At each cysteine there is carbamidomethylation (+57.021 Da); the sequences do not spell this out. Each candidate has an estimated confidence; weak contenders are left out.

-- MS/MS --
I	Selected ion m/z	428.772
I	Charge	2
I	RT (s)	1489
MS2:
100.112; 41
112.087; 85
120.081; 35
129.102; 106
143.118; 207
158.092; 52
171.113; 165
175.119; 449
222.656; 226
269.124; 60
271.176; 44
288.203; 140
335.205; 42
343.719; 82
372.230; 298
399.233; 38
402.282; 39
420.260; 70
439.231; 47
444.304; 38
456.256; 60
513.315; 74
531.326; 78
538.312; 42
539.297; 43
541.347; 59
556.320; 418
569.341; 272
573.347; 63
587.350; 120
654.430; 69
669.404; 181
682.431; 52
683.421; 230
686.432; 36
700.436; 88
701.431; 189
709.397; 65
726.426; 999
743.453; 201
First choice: LGIERIR [very strong]
PTMs: none | Molecular formula: C37H69N13O10 | Monoisotopic mass: 855.5290 Da | Explained intensity: 74% | Order not fixed by the main ion series: none
Ions assigned:
- y1, 175.119
- y2, 288.203
- y3, 444.304
- y4, 573.347
- y5, 686.432
- y5++, 343.719
- y6, 743.453
- y6++, 372.230
- b2, 171.113
- b5, 569.341
- b6, 682.431
- y1-NH3, 158.092
- y2-NH3, 271.176
- y4-NH3, 556.320
- y5-NH3, 669.404
- y5-NH3++, 335.205
- y6-NH3, 726.426
- a2, 143.118
- a5, 541.347
- a6, 654.430
- p-NH3++, 420.260
- int(IER), 399.233
- int(GIER), 456.256
- Imm-R-NH3, 112.087

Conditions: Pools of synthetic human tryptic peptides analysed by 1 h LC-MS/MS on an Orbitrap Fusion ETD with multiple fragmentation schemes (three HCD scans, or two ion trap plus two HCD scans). Precursors were fragmented using HCD. Sample: chemically synthesised peptides.